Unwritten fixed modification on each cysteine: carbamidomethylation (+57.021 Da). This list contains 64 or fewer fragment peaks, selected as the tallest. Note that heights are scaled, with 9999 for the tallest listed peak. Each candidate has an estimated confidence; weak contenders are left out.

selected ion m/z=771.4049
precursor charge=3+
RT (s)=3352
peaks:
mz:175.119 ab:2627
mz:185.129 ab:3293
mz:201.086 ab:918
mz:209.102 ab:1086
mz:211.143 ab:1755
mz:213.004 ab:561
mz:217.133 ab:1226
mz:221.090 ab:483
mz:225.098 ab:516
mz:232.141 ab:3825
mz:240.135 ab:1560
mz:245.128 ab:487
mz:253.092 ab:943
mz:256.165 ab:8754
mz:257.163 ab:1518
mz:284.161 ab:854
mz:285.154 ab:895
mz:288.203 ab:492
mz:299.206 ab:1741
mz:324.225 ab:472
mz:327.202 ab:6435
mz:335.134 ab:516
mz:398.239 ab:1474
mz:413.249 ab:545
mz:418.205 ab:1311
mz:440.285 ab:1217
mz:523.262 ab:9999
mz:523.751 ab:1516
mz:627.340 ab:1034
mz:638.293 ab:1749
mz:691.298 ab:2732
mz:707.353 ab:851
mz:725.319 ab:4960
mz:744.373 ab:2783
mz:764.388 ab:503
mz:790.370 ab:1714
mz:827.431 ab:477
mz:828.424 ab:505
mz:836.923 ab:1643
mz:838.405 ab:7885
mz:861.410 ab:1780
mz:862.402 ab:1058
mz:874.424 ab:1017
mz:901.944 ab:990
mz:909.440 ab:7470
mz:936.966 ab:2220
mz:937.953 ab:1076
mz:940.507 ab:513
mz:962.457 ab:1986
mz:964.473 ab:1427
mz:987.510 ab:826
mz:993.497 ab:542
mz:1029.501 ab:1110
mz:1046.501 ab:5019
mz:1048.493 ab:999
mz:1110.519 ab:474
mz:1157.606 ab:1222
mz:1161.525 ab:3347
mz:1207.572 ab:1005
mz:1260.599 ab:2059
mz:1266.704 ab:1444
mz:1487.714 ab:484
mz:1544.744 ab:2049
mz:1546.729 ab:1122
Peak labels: -
Plausible peptides: no peptide assigned

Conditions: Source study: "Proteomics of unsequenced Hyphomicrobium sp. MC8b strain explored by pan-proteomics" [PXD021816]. The biological material was derived from Hyphomicrobium sp. MC8b. Recorded for this sample: strain: MC8b; material: cells; medium: mineral minimal medium; time: exponential phase; genome: PRJEB40967. The digestion used trypsin. The instrument in this experiment was Q Exactive HF.